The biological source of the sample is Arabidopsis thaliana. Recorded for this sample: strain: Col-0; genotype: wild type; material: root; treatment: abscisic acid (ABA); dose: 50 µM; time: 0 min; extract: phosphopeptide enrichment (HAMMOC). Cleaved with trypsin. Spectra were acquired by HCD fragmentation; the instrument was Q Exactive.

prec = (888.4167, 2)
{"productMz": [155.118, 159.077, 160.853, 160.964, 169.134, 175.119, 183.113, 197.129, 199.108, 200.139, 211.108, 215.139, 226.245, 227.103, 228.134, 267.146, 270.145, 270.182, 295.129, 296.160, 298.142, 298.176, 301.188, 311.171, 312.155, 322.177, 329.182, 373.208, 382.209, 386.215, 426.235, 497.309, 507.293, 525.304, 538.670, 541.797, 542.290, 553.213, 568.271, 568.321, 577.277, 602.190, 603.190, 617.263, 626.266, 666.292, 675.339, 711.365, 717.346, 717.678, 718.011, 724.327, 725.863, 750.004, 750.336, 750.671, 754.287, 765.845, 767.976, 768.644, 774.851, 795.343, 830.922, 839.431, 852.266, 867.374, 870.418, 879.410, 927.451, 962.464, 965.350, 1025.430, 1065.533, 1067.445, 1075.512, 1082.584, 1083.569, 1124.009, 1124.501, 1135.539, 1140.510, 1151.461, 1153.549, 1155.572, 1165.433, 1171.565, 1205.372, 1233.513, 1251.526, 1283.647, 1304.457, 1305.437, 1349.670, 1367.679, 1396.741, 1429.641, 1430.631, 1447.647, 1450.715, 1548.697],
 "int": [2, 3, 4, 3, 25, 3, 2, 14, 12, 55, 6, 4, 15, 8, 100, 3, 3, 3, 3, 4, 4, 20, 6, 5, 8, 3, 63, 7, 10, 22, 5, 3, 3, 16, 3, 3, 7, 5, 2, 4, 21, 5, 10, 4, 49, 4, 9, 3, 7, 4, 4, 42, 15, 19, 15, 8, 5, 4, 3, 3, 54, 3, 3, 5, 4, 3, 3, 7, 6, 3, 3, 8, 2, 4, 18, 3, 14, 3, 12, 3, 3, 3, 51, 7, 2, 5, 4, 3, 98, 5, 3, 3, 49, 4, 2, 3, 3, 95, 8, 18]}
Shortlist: {"NITPVPETEELS[Phospho]PNR": "very high"}
Precursor error: +2.8 ppm; Intensity explained: 77%; Bonds covered: 10 of 14; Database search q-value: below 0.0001; Measured neutral mass: 1774.819 Da
Fragment annotation: int(PV-CO) (169.134), y1 (175.119), int(PV) (197.129), int(TP) (199.108), a2 (200.139), b2-NH3 (211.108), int(IT) (215.139), int(PE) (227.103), b2 (228.134), int(TPV) (298.176), a3 (301.188), b3-H2O (311.171), b3-NH3 (312.155), b3 (329.182), y3 (386.215), b4 (426.235), a5 (497.309), b5-H2O (507.293), b5 (525.304), y4 (553.213), y5-H3PO4 (568.321), y10-H3PO4²⁺ (577.277), y10-H2O²⁺ (617.263), y10²⁺ (626.266), y5 (666.292), y12-H3PO4²⁺ (675.339), y12²⁺ (724.327), y13-H3PO4²⁺ (725.863), y13-H2O²⁺ (765.845), y13²⁺ (774.851), y6 (795.343), parent-H3PO4²⁺ (839.431), parent-H2O²⁺ (879.410), y8-H3PO4 (927.451), y8 (1025.430), y10-H3PO4 (1153.549), y10-H2O (1233.513), y10 (1251.526), y12-H3PO4 (1349.670), y12-H2O (1429.641), y12-NH3 (1430.631), y12 (1447.647), y13-H3PO4 (1450.715), y13 (1548.697)